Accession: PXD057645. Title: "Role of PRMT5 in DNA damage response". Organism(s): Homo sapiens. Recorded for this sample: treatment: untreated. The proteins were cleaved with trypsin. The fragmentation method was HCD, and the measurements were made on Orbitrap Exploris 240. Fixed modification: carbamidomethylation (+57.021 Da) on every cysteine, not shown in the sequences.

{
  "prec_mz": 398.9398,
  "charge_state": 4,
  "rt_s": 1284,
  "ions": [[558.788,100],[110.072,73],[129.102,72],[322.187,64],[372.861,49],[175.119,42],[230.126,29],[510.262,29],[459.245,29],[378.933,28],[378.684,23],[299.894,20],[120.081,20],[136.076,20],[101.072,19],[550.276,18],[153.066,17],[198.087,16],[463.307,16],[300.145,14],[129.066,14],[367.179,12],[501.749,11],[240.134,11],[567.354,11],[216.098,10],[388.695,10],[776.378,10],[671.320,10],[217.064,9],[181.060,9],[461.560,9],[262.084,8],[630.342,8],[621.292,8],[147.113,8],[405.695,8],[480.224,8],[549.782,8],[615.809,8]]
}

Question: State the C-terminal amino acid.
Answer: R, that is, arginine.

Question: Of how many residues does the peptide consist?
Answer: 13 residues.

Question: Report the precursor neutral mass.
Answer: By the relation M = (m/z − 1.00728) × 4, M is 1591.730 Da.

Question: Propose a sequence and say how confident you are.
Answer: M[Oxidation]NTNPSRGPYHFR (high)

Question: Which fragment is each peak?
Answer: 175.119: y1; 322.187: y2; 459.245: y3; 230.126: y3 2+; 776.378: y6; 388.695: y6 2+; 510.262: y8 2+; 558.788: y9 2+; 372.861: y9 3+; 615.809: y10 2+; 262.084: b2; 501.749: y8-NH3 2+; 549.782: y9-H2O 2+; 550.276: y9-NH3 2+; 198.087: b2-CH4SO; 216.098: int. NT; 110.072: Imm-H; 120.081: Imm-F; 136.076: Imm-Y

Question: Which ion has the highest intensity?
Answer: The peak at m/z 558.788 belongs to y9 2+, i.e. the last 9 residues (PSRGPYHFR), charge 2+.

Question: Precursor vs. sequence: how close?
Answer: Referenced to the computed m/z of 398.9401, the error is -0.8 ppm.

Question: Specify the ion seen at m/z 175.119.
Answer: The annotation at m/z 175.119 is y1, which stands for the last residue (R), charge 1+.